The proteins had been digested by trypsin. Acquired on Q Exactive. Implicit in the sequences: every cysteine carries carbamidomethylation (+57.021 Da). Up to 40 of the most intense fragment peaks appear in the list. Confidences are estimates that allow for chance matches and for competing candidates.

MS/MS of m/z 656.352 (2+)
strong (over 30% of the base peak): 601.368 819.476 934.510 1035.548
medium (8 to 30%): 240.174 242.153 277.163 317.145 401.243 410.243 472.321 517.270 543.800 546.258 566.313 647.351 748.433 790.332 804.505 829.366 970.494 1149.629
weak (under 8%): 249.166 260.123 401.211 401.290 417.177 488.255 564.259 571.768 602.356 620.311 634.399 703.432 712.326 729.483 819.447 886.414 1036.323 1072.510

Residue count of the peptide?
It has 11 residues.

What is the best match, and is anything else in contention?
YLTDAFEALLR, confident, 99%

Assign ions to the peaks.
1035.548 → y9
819.476 → y7
934.510 → y8
601.368 → y5
748.433 → y6
410.243 → y7^2+
647.351 → precursor-H2O^2+
472.321 → y4
566.313 → y10-NH3^2+
546.258 → b5-H2O
401.290 → y3
564.259 → b5